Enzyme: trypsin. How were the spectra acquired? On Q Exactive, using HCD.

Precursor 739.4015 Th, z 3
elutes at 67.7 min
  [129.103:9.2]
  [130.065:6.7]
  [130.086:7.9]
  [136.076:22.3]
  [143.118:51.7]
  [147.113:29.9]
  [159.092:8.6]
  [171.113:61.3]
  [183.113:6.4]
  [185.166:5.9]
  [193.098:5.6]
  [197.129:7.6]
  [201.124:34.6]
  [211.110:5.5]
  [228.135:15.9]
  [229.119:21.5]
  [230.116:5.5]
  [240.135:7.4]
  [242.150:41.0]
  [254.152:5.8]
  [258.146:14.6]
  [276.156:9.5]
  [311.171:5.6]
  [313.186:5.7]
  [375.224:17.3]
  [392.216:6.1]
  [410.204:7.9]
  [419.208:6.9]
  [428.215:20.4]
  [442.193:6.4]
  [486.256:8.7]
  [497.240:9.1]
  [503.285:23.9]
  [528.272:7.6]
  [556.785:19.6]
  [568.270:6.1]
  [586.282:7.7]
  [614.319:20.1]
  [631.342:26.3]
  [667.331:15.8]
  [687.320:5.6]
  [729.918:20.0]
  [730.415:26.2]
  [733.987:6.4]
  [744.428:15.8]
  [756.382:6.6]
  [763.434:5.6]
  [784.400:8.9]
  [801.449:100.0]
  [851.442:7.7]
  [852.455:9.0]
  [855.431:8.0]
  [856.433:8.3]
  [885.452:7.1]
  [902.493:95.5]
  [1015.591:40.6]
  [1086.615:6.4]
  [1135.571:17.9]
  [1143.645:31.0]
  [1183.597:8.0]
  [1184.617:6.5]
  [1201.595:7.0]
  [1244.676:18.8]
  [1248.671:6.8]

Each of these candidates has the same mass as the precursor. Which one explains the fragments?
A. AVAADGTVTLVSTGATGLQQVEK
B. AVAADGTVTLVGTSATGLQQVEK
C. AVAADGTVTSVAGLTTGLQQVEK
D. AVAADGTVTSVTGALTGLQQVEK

AVAADGTVTSVTGALTGLQQVEK, choice D. Matching the b and y ions to the spectrum gives 13 for A, 13 for B, 14 for C and 18 for D.

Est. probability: 90%
Annotation: y1 at 147.113, y2 at 276.156, y3 at 375.224, y4 at 503.285, y5 at 631.342, y6 at 744.428, y7 at 801.449, y8 at 902.493, y9 at 1015.591, y10 at 1086.615, y11 at 1143.645, y12 at 1244.676, b2 at 171.113, b3 at 242.150, b4 at 313.186, b5 at 428.215, b7 at 586.282, b14 at 1201.595, y1-H2O at 129.103, y1-NH3 at 130.086, y2-H2O at 258.146, y4-NH3 at 486.256, y5-NH3 at 614.319, b5-H2O at 410.204, b7-H2O at 568.270, b10-H2O at 855.431, b14-H2O at 1183.597, a2 at 143.118, internal TV-H2O at 183.113, internal TV at 201.124, internal VE-H2O at 211.110, internal QV at 228.135, internal VE at 229.119, internal TGA at 230.116, b10-H2O M+1 at 856.433